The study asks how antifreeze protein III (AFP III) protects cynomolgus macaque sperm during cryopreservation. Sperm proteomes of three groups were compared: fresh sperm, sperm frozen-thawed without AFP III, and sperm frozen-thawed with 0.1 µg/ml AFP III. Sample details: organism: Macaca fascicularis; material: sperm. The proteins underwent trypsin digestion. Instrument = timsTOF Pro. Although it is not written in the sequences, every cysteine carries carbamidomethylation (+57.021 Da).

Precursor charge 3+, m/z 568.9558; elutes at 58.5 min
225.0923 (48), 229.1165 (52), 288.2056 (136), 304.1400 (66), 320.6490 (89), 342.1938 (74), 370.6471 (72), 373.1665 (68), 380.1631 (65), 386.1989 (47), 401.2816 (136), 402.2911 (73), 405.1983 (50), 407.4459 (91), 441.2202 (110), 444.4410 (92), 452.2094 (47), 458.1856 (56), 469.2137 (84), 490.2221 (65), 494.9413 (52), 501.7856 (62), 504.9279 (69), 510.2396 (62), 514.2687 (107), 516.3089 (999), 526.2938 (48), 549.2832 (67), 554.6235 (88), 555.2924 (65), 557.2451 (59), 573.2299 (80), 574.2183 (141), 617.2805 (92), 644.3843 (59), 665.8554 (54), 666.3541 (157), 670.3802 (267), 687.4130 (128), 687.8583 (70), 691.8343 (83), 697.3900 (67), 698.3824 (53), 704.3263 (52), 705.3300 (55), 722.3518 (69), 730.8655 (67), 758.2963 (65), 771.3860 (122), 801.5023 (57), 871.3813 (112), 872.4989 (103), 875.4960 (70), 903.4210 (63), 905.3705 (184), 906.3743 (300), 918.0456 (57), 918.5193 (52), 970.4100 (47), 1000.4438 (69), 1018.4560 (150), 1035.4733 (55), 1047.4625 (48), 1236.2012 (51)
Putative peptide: FPSHFSSDLK[+43.0058]DLLR
Certainty: very likely, 90%
Precursor mass error: -10.3 ppm
Matched intensity: 39%
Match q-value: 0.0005
Precursor neutral mass: 1703.846 Da
Residues whose order the peaks leave open: F1-P2, S3-H4, F5-S6, S7-D8, L13-R14
Fragment assignments: y2 at 288.21, y3 at 401.28, y4 at 516.31, y5 at 687.41, y8^2 at 501.79, y12^2 at 730.87, b4 at 469.21, b8 at 905.37, b9 at 1018.46, y5-NH3 at 670.38, y12-NH3^2 at 722.35, b9-H2O at 1000.44, a4 at 441.22